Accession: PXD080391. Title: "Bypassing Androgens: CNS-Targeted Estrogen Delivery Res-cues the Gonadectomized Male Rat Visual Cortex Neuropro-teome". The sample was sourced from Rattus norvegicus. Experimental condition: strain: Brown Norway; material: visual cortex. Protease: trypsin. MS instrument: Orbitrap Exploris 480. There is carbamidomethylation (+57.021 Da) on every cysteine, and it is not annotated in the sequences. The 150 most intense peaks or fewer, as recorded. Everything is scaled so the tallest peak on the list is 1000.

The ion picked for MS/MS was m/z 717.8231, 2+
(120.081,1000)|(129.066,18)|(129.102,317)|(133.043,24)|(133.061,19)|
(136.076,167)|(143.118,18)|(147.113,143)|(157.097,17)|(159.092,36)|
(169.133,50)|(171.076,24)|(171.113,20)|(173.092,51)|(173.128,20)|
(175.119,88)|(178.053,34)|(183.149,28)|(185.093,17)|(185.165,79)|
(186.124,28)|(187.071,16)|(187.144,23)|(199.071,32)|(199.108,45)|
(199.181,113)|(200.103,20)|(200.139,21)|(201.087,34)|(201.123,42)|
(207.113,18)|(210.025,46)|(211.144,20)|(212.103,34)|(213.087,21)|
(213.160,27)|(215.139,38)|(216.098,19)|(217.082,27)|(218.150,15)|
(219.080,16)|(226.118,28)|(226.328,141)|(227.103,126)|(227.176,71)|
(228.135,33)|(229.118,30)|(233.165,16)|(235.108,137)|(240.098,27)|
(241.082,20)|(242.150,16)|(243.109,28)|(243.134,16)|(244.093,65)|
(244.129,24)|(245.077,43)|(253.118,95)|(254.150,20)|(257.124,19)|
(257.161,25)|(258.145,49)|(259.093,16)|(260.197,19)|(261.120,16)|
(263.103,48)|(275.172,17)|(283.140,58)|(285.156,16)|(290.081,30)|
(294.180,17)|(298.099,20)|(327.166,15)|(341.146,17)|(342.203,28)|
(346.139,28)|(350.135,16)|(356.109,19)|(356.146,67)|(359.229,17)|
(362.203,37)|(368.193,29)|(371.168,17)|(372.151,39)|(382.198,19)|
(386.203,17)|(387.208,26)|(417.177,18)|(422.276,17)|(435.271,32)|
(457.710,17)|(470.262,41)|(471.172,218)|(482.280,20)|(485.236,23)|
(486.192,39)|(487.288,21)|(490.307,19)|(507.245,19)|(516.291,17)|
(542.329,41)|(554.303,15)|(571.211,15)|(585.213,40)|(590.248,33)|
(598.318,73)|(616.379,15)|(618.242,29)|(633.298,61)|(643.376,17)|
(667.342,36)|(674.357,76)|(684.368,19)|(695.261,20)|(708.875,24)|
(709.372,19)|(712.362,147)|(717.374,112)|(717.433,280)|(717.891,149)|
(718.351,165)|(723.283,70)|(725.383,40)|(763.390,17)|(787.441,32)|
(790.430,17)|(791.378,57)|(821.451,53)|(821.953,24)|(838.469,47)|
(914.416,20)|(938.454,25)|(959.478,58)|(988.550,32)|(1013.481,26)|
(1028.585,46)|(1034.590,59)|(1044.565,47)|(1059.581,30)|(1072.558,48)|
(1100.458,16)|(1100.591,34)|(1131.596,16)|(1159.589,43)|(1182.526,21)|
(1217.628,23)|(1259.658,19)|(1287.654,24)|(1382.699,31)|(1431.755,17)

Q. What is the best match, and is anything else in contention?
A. LLDQQNPEEDFS 99%

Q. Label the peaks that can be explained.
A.
253.118 → y2
723.283 → y6
227.176 → b2
342.203 → b3
470.262 → b4
598.318 → b5
712.362 → b6
938.454 → b8
1182.526 → b10
235.108 → y2-H2O
350.135 → y3-H2O
199.181 → a2
684.368 → a6
341.146 → internal-NPE
356.146 → internal-PEE
371.168 → internal-QQN
372.151 → internal-DQQ
471.172 → internal-PEED
485.236 → internal-LDQQ
486.192 → internal-DQQN
618.242 → internal-PEEDF
120.081 → immonium F

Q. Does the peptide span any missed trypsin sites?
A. No missed sites.

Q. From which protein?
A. Adapter molecule crk (Crk, Q63768), residues 293 to 304.

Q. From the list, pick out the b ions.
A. b2, b3, b4, b5, b6, b8 and b10.